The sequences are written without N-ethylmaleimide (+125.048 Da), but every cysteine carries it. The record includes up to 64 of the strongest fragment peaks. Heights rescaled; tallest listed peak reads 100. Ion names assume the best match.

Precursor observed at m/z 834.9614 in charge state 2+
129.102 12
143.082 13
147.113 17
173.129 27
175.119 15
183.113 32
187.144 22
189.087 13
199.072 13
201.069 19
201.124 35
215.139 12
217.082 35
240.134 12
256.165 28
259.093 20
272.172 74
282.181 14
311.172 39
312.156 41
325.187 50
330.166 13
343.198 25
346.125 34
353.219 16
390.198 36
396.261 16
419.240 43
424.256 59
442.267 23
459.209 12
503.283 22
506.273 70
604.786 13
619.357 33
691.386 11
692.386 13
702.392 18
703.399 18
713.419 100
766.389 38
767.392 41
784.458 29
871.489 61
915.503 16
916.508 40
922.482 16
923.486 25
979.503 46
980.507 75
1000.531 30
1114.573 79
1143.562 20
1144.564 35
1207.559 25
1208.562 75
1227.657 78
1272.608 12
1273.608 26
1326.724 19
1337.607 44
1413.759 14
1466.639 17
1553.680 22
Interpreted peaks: 147.113 (y1 +K), 390.198 (y3 +NE), 503.283 (y4 +L), 713.419 (y6 +PL), 784.458 (y7 +A), 871.489 (y8 +S), 1000.531 (y9 +E), 1114.573 (y10 +N), 1227.657 (y11 +L), 1326.724 (y12 +V), 1413.759 (y13 +S), 143.082 (b2 +AA), 256.165 (b3 +L), 343.198 (b4 +S), 442.267 (b5 +V), 129.102 (y1-18), 325.187 (b4-18), 424.256 (b5-18), 282.181 (internal APL)
Possible identities:
- AALSVLNESAPLLNEK (prob. 0.99)
Chemical formula: C73H125N19O25
Precursor error: -0.7 ppm
Matched intensity: 35%
Backbone bonds with an ion: 12 of 15
Protein match: MMS19 nucleotide excision repair protein (Mms19, Q95U54)
Residues: 453-468
Observed mass: 1667.908 Da
Apparently also in the isolation window: ISEECGGVM(ox)ISFPR/2 at m/z 833.38, with 175.119 (y1), 201.124 (b2), 272.172 (y2), 330.166 (b3), 419.240 (y3), 459.209 (b4), 506.273 (y4), 619.357 (y5), 766.389 (y6), 922.482 (y8), 979.503 (y9), 1207.559 (y10)

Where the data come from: Sample: Drosophila melanogaster. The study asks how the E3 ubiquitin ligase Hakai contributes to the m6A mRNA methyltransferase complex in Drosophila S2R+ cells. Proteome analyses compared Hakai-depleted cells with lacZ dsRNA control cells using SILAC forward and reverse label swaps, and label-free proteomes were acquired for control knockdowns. Experimental condition: strain: S2R+; material: cells; genotype: control knockdown (lacZ dsRNA). The proteins were cleaved with trypsin. How were the spectra acquired? On Q Exactive Plus, using HCD.